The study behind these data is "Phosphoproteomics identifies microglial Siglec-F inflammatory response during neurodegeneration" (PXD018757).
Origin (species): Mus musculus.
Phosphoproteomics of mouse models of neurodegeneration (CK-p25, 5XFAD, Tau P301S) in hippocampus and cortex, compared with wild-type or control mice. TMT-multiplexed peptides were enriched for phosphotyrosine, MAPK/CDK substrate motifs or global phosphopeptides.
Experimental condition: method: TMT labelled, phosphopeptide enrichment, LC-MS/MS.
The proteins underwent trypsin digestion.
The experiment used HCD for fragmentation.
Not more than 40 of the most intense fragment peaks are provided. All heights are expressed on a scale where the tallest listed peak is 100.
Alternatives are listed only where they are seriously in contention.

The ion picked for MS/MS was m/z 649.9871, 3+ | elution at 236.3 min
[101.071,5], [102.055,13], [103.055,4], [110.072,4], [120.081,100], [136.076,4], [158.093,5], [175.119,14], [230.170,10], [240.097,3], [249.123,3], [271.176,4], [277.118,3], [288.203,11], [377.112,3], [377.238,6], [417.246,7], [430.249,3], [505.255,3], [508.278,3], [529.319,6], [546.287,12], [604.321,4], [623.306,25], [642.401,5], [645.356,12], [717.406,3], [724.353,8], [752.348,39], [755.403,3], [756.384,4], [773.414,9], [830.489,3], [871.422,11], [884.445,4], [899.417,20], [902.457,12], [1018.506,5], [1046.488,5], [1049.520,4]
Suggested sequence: (+229.16)-FMDEFFEQVEEIR (99%)
Modifications: a TMT 6/10/11-plex tag on the N-terminus
Calculated mass: 1946.9287 Da
Mass error: +5.5 ppm
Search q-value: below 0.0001
Precursor neutral mass: 1946.939 Da
Residues the ladder does not order: none
Interpreted peaks: imm(F) at 120.08; b4 at 752.35; b3 at 623.31; b5 at 899.42; y1 at 175.12; imm(E) at 102.06; y5 at 645.36; y7 at 902.46; y4 at 546.29; y2 at 288.20; a5 at 871.42; cleaved tag at 230.17; y6 at 773.41; a4 at 724.35; y3 at 417.25; b1 at 377.24; y1-NH3 at 158.09; imm(Q) at 101.07; b6 at 1046.49; y2-NH3 at 271.18; y7-H2O at 884.45; y8 at 1049.52; y6-NH3 at 756.38; int(EF) at 277.12; int(EF-CO) at 249.12; b2 at 508.28; y6-H2O at 755.40